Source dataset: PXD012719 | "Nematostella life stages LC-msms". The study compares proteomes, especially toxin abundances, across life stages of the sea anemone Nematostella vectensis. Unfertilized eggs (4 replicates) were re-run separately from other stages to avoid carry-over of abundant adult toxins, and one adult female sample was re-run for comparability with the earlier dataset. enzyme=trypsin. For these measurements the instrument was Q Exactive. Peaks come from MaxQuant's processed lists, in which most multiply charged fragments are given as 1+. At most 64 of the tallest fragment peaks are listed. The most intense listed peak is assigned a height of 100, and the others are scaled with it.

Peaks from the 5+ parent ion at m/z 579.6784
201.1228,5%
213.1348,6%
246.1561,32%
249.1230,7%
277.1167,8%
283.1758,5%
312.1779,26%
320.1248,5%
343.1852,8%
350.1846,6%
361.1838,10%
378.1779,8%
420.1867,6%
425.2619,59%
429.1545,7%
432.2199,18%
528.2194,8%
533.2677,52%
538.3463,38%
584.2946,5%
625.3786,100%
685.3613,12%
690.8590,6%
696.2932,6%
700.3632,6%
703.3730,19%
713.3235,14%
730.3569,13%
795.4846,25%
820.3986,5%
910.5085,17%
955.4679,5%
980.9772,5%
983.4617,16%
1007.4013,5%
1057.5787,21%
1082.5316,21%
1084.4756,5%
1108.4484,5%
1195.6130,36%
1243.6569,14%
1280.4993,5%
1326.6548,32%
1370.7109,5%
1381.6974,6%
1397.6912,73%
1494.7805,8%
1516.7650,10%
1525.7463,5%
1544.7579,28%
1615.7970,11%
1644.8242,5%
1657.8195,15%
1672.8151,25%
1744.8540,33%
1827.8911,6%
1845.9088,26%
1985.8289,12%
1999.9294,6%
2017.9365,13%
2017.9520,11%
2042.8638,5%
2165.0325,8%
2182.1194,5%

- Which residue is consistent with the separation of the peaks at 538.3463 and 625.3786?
  The residue matching the gap of 87.0323 is serine (S), residue mass 87.0320.

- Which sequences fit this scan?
  NGPGKFEFGDTSYNHWFDGLSLLHR [secure]

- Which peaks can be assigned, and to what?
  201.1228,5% [internal LS]
213.1348,6% [y3++]
246.1561,32% [unassigned]
249.1230,7% [internal FE-CO]
277.1167,8% [internal FE]
283.1758,5% [internal PGK]
312.1779,26% [y2]
320.1248,5% [internal FGD]
343.1852,8% [unassigned]
350.1846,6% [unassigned]
361.1838,10% [unassigned]
378.1779,8% [unassigned]
420.1867,6% [unassigned]
425.2619,59% [y3]
429.1545,7% [unassigned]
432.2199,18% [unassigned]
528.2194,8% [unassigned]
533.2677,52% [unassigned]
538.3463,38% [y4]
584.2946,5% [unassigned]
625.3786,100% [y5]
685.3613,12% [unassigned]
690.8590,6% [y11++]
696.2932,6% [unassigned]
700.3632,6% [unassigned]
703.3730,19% [unassigned]
713.3235,14% [b7-NH3]
730.3569,13% [b7]
795.4846,25% [y7]
820.3986,5% [unassigned]
910.5085,17% [y8]
955.4679,5% [unassigned]
980.9772,5% [y16++]
983.4617,16% [unassigned]
1007.4013,5% [unassigned]
1057.5787,21% [y9]
1082.5316,21% [unassigned]
1084.4756,5% [unassigned]
1108.4484,5% [unassigned]
1195.6130,36% [unassigned]
1243.6569,14% [y10]
1280.4993,5% [unassigned]
1326.6548,32% [unassigned]
1370.7109,5% [unassigned]
1381.6974,6% [unassigned]
1397.6912,73% [unassigned]
1494.7805,8% [unassigned]
1516.7650,10% [unassigned]
1525.7463,5% [unassigned]
1544.7579,28% [unassigned]
1615.7970,11% [unassigned]
1644.8242,5% [unassigned]
1657.8195,15% [y13]
1672.8151,25% [unassigned]
1744.8540,33% [y14]
1827.8911,6% [y15-H2O]
1845.9088,26% [y15]
1985.8289,12% [unassigned]
1999.9294,6% [y17-H2O]
2017.9365,13% [unassigned]
2017.9520,11% [y17]
2042.8638,5% [unassigned]
2165.0325,8% [y18]
2182.1194,5% [unassigned]

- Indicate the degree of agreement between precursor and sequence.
  Calculated m/z: 579.6787; error: -0.6 ppm.

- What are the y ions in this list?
  y2, y3, y4, y5, y7, y8, y9, y10, y11, y13, y14, y15, y16, y17 and y18.

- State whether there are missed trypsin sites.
  The peptide has 1, after K5.